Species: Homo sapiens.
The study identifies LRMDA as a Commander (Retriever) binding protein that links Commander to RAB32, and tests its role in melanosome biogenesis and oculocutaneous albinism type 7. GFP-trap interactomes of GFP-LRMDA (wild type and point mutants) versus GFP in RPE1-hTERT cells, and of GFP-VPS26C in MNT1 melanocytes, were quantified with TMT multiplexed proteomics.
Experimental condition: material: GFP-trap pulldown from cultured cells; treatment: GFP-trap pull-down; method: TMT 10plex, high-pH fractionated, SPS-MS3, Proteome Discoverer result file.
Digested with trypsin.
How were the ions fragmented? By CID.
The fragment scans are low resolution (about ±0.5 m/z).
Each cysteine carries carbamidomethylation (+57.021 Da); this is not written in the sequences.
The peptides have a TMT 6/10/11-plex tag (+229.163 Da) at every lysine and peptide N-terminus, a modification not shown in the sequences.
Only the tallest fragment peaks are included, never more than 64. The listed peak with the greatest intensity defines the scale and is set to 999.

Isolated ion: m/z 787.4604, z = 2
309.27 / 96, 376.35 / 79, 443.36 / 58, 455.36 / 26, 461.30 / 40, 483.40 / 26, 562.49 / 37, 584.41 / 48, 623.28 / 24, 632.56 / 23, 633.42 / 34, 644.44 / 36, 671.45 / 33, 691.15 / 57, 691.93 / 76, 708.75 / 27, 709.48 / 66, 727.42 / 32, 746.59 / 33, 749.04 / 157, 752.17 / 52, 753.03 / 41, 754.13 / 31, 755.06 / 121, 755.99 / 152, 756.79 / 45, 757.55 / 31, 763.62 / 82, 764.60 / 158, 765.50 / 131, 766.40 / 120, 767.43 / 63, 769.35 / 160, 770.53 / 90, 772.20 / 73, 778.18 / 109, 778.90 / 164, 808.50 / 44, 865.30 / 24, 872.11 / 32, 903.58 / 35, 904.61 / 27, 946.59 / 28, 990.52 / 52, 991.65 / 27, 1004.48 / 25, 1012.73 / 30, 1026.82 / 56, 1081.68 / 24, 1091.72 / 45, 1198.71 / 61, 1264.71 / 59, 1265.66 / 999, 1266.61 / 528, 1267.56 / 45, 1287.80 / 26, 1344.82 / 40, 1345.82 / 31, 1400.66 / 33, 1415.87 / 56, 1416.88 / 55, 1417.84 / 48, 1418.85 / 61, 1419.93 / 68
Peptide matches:
  GPVTSHGFSVK: 0.99
Theoretical neutral mass: 1572.9030 Da; Precursor error: +2.1 ppm; Matched intensity: 16%; Cleavages seen: 8 of 10; Taxon: Homo sapiens
Annotation: parent-H2O(2+) at 778.18, y1 at 376.35, y4 at 709.48, b10 at 1198.71, y7 at 990.52, b4 at 584.41, y8 at 1091.72, b6 at 808.50, y3 at 562.49, y10(2+) at 644.44, y6 at 903.58, b5 at 671.45, b8 at 1012.73, y7 iso1 at 991.65, a3 at 455.36, b3 at 483.40, y10 at 1287.80, b9-H2O at 1081.68